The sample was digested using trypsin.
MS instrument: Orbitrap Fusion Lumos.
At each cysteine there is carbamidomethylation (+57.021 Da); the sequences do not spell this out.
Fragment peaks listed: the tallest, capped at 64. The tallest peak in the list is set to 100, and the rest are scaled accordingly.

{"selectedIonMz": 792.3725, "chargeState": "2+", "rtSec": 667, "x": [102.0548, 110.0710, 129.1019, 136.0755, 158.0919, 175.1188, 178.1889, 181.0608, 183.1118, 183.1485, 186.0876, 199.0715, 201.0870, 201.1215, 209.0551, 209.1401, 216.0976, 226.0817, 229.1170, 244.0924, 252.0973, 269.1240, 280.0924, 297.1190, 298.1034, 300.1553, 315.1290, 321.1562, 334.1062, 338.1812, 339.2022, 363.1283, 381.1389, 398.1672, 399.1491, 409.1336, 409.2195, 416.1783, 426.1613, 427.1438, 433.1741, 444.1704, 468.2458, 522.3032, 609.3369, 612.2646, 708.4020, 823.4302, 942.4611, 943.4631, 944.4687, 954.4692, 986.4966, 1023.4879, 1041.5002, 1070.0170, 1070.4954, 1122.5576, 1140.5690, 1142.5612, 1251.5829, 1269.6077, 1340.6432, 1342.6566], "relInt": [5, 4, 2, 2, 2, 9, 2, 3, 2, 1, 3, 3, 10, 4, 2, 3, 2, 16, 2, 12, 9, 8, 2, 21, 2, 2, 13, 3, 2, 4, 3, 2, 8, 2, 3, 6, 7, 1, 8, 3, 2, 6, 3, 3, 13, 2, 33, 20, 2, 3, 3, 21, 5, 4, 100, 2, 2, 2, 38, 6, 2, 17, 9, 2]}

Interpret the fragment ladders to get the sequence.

Precursor (2+) at m/z 792.3725: neutral mass 1582.730 Da.

We read the y series from the C-terminus, starting from water plus a proton (19.018):
y1 175.1188: +156.1010 = R
y2 338.1812: +163.0624 = Y
y3 409.2195: +71.0383 = A
y4 522.3032: +113.0837 = L/I
y5 609.3369: +87.0337 = S
y6 708.4020: +99.0651 = V
y7 823.4302: +115.0282 = D
y8 954.4692: +131.0390 = M
y9 1041.5002: +87.0310 = S
y10 1140.5690: +99.0688 = V
y11 1269.6077: +129.0387 = E
y12 1340.6432: +71.0355 = A
MH+ exceeds the last y ion by 243.09, corresponding to possibly D + Q, or E + N, or G + W (order not shown)

b-ion series, N-terminus onward, starting at 1.007 (a proton):
b2 244.0924: +243.0851 = possibly D + Q, or E + N, or G + W (order not shown)
b3 315.1290: +71.0366 = A
b4 444.1704: +129.0414 = E

So far the sequence reads <gap 243.0851>AEVSMDVSLAYR, with masses in place of the unread parts. L stands for leucine or isoleucine, which have the same mass.

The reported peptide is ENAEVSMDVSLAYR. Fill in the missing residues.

243.0851: EN, 243.086 by calculation
Peptide mass: 1582.730 Da (calculated).

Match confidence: confident
Annotated peaks: 175.1188 (y1 +R) | 338.1812 (y2 +Y) | 409.2195 (y3 +A) | 522.3032 (y4 +L) | 609.3369 (y5 +S) | 708.4020 (y6 +V) | 823.4302 (y7 +D) | 954.4692 (y8 +M) | 1041.5002 (y9 +S) | 1140.5690 (y10 +V) | 1269.6077 (y11 +E) | 1340.6432 (y12 +A) | 244.0924 (b2 +EN) | 315.1290 (b3 +A) | 444.1704 (b4 +E) | 158.0919 (y1-NH3) | 321.1562 (y2-NH3) | 1023.4879 (y9-H2O) | 1122.5576 (y10-H2O) | 226.0817 (b2-H2O) | 297.1190 (b3-H2O) | 298.1034 (b3-NH3) | 426.1613 (b4-H2O) | 427.1438 (b4-NH3) | 612.2646 (b6-H2O) | 102.0548 (a1) | 216.0976 (a2) | 416.1783 (a4) | 183.1118 (internal SL-H2O) | 186.0876 (internal NA) | 201.0870 (internal AE) | 201.1215 (internal SL) | 229.1170 (internal EV) | 300.1553 (internal AEV) | 334.1062 (internal SMD) | 433.1741 (internal VSMD) | 136.0755 (imm. Y)